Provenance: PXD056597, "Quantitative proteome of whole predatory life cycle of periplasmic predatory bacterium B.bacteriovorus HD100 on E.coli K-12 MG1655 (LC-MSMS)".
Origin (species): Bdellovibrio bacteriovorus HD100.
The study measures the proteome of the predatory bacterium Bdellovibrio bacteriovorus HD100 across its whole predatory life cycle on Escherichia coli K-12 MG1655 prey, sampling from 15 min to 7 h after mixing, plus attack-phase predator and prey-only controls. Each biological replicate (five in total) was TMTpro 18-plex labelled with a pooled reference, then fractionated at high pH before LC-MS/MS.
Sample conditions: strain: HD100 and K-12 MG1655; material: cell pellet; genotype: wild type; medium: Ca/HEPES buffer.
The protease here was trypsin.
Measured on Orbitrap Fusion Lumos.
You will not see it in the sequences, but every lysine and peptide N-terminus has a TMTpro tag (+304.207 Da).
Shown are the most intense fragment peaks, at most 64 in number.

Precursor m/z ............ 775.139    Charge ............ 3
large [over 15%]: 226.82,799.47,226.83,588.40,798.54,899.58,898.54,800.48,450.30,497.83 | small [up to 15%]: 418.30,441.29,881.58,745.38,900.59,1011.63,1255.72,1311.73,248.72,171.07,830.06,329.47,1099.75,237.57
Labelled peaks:
y8: 799.47
y9: 898.54
y10: 1011.63
y14: 1311.73
b1: 418.30
b3: 588.40
b5: 798.54
b6: 899.58
b6-H2O: 881.58
Ranked matches:
1. ILGPITIGDGALVGANAVVIR	0.90
Calculated mass: 2322.3960 Da
Cleavages seen: 8 of 20
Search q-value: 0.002
Protein: Serine acetyltransferase (cysE, Q6MIN7)
Species: Bdellovibrio bacteriovorus
Residues whose order the peaks leave open: L2-G3, P4-I5, G8-A11, G14-R21